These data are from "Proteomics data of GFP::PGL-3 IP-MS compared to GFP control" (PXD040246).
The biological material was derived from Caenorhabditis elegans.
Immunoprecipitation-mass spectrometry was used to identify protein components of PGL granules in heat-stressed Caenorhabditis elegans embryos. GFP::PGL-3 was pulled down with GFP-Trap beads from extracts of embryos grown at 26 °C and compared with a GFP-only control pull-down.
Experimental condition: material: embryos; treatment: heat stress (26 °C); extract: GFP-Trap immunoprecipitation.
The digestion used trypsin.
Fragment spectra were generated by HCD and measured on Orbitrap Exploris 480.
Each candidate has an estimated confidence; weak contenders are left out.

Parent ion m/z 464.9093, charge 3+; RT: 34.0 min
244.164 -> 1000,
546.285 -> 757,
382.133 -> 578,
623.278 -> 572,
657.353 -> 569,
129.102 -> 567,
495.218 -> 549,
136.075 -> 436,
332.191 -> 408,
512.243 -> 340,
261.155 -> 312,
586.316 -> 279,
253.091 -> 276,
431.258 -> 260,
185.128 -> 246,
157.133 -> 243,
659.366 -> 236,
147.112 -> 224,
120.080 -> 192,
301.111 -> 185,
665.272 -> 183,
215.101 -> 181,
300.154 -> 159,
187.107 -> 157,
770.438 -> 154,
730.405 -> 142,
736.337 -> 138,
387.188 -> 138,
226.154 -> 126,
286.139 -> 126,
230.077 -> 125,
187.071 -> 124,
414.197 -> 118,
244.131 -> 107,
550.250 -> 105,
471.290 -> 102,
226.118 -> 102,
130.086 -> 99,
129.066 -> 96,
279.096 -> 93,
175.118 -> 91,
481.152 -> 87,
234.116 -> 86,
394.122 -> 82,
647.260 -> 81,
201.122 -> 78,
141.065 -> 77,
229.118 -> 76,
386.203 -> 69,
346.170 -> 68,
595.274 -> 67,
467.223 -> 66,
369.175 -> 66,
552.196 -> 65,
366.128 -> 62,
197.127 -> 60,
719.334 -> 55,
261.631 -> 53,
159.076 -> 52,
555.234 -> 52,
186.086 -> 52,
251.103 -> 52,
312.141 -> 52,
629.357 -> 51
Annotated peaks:
y1	147.112
y2	244.164
y4	471.290
y5	586.316
y6	657.353
y7	770.438
b2	253.091
b3	382.133
b4	495.218
b5	623.278
b5++	312.141
y1-H2O	129.102
y1-NH3	130.086
y2-H2O	226.154
b6-NH3	719.334
a4	467.223
internal-IAD	300.154
internal-ADN	301.111
internal-IADN	414.197
Leading candidate: DHELQIADNIPK - firm
Modifications: none
Monoisotopic mass: 1391.7045 Da
Mass error: +1.1 ppm
Backbone bonds with an ion: 9 of 11
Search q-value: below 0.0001
Protein: Pre-mRNA-splicing factor RBM22 (rbm-22, Q22412)
Protein positions: 99-110
Residues the ladder does not order: D1-H2, N9-I10